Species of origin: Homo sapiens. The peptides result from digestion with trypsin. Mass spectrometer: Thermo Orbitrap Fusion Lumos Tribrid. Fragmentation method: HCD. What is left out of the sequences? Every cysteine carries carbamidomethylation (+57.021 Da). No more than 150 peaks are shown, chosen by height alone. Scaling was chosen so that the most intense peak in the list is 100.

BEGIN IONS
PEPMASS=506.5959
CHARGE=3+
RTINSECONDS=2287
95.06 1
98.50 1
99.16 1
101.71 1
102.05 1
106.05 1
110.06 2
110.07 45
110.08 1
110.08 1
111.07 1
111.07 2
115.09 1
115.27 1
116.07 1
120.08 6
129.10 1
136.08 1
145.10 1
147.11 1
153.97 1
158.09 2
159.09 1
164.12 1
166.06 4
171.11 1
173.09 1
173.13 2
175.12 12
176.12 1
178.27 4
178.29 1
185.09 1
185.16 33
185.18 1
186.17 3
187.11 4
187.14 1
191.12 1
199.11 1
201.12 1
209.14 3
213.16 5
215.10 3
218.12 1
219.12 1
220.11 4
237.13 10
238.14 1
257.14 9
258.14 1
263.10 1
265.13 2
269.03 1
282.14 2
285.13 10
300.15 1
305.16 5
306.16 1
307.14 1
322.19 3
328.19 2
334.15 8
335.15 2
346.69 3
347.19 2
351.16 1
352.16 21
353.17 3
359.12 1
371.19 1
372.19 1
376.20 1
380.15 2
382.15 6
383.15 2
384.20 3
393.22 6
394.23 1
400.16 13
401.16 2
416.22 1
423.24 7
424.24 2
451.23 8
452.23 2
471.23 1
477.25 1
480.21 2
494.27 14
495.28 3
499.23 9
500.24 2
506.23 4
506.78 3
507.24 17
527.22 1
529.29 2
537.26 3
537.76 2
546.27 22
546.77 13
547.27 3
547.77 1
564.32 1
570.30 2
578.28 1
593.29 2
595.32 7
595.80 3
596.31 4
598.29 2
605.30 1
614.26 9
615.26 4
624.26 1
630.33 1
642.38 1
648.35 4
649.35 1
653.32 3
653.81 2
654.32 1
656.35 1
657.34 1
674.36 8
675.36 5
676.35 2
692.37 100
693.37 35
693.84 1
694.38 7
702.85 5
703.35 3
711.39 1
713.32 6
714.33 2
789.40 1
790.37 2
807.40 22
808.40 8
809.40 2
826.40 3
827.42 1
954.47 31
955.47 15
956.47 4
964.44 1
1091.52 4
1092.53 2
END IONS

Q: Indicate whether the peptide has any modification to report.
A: None.

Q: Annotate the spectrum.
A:
y1 +R	175.12
y2 +F	322.19
y3 +A	393.22
y4 +T	494.27
y5 +T	595.32
y6 +P	692.37
y6++	346.69
y7 +D	807.40
y8 +F	954.47
y9 +H	1091.52
y9++	546.27
y10++ +V	595.80
y11++ +D	653.32
y12++ +V	702.85
b2 +IV	213.16
b3 +D	328.19
b5 +VH	564.32
b7 +FD	826.40
y1-NH3	158.09
y2-NH3	305.16
y3-NH3	376.20
y4-NH3	477.25
y6-H2O	674.36
y7-H2O	789.40
y7-NH3	790.37
y9-H2O++	537.26
y12-H2O++	693.84
a2	185.16
internal TA-CO	145.10
internal PT-CO	171.11
internal TA	173.09
internal VD-CO	187.11
internal PT	199.11
internal VH-CO	209.14
internal VD	215.10
internal VH	237.13
internal HF-CO	257.14
internal FD	263.10
internal PTT-H2O	282.14
internal HF	285.13
internal PTT	300.15
internal DVH	352.16
internal PTTA	371.19
internal VHF	384.20
internal HFD	400.16
internal VDVH	451.23
internal DVHF	499.23
imm(H)	110.07
imm(F)	120.08
y1 iso1	176.12
a2 iso1	186.17
internal VH iso1	238.14
internal HF-CO iso1	258.14
y2-NH3 iso1	306.16
y6++ iso1	347.19
internal DVH iso1	353.17
y3 iso1	394.23
internal HFD iso1	401.16
internal VDVH iso1	452.23
y4 iso1	495.28
internal DVHF iso1	500.24
y9-H2O++ iso1	537.76
y9++ iso1	546.77
y9++ iso2	547.27
y9++ iso3	547.77
y11++ iso1	653.81
y11++ iso2	654.32
y6 iso1	693.37
y6 iso2	694.38
y12++ iso1	703.35
y7 iso1	808.40
y7 iso2	809.40
y8 iso1	955.47
y8 iso2	956.47
y9 iso1	1092.53

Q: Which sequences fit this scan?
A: IVDVHFDPTTAFR
Estimated confidence: almost certain, 99%

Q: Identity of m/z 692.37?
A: The peak at m/z 692.37 is the ion y6, which here means the last 6 residues (PTTAFR), charge 1+.

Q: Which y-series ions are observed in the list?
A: y1, y2, y3, y4, y5, y6, y7, y8, y9, y10, y11 and y12.

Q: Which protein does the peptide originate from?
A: Agrin (AGRN, O00468), residues 1203 to 1215.